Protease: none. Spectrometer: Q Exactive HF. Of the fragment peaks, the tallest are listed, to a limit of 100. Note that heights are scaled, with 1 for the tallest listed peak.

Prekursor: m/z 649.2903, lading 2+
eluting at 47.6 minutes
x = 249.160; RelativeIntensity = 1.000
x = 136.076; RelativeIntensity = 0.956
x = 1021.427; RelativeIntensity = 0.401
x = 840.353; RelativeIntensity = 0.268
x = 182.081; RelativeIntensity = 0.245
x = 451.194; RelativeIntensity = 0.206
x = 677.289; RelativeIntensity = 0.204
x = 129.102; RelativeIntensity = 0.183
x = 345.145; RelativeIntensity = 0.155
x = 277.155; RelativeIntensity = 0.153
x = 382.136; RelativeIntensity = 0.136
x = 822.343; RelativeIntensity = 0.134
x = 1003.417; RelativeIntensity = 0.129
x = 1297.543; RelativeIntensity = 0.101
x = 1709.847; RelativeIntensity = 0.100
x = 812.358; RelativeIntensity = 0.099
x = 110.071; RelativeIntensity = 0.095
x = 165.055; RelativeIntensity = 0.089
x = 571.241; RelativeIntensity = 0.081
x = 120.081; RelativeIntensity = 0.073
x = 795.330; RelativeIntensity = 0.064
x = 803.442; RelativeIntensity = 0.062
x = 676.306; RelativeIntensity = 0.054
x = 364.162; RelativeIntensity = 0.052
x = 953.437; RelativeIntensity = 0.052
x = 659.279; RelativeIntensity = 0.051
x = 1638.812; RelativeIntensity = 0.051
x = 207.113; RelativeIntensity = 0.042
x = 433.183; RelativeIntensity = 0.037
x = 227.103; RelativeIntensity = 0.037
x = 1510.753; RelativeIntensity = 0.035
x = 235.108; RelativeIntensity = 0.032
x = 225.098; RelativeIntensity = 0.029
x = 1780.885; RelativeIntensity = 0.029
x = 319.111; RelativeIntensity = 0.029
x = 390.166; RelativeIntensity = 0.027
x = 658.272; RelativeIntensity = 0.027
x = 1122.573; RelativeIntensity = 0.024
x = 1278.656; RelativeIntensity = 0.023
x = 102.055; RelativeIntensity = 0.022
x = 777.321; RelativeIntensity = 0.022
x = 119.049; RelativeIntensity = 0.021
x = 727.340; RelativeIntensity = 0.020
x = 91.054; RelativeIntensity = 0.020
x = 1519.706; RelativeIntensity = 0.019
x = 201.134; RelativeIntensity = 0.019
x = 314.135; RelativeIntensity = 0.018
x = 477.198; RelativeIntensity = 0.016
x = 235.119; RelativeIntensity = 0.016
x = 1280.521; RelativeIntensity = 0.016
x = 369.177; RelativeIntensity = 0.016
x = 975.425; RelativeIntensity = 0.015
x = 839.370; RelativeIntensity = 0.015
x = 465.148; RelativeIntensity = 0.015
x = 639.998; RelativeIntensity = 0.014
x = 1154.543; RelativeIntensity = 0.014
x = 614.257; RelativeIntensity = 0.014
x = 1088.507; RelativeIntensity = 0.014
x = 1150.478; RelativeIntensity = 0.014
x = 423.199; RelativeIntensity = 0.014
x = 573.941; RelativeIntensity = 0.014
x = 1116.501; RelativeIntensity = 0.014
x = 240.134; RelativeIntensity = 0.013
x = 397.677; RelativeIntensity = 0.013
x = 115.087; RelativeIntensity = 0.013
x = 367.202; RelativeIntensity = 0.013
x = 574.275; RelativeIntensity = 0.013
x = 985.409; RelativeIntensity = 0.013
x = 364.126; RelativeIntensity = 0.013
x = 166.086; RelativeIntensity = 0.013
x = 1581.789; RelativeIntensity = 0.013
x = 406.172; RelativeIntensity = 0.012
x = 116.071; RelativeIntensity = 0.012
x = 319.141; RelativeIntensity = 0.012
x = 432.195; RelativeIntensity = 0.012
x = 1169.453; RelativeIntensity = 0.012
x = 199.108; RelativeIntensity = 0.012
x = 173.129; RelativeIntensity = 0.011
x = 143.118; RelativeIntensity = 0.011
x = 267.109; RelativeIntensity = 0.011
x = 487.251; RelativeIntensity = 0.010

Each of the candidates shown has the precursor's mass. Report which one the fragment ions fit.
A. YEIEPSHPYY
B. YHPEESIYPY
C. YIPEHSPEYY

Best fit: C
Matched b and y ions: 4 for A, 2 for B and 10 for C.

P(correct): 99%
Fragment annotation:
* 102.055 = imm E
* 110.071 = imm H
* 136.076 = imm Y
* 182.081 = y1
* 199.108 = int PE-CO
* 225.098 = int HS
* 227.103 = int PE
* 249.160 = a2
* 267.109 = int EH
* 277.155 = b2
* 314.135 = int SPE
* 345.145 = y2
* 364.162 = int PEH
* 390.166 = int PEY
* 451.194 = int PEHS
* 477.198 = int SPEY
* 571.241 = y4
* 658.272 = y5
* 677.289 = int PEHSPE
* 727.340 = b6
* 777.321 = y6-H2O
* 795.330 = y6
* 953.437 = b8
* 1003.417 = y8-H2O
* 1021.427 = y8
* 1088.507 = a9
* 1116.501 = b9